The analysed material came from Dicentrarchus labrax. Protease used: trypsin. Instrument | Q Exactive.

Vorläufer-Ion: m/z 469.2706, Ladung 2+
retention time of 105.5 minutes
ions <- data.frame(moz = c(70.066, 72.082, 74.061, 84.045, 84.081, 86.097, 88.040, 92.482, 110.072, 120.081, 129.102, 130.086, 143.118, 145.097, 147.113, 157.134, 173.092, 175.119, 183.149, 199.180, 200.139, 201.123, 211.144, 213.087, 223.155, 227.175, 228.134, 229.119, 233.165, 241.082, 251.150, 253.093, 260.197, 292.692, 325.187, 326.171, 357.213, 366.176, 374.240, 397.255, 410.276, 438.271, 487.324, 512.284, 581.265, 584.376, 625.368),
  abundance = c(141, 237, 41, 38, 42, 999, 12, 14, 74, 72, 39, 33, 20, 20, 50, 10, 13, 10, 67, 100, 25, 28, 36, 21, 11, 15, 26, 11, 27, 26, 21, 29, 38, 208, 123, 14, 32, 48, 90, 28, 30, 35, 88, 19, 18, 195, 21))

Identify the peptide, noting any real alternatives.
(pyro)-QELPINIK [firm, 99%]

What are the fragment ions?
immonium L/I at 86.097, y5²⁺ at 292.692, y5 at 584.376, immonium P at 70.066, PIN internal at 325.187, y3 at 374.240, y4 at 487.324, LP-CO internal at 183.149, y1 at 147.113, immonium K-NH3 at 84.081, y1-H2O at 129.102, a1 at 84.045, y2 at 260.197, LP internal at 211.144, LPIN internal at 438.271, y1-NH3 at 130.086, y3-NH3 at 357.213, b2 at 241.082, IN internal at 228.134, IN-CO internal at 200.139, a2 at 213.087, a3 at 326.171

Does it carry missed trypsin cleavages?
It has none.

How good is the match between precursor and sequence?
Calculated m/z 469.2713 implies an error of -1.5 ppm.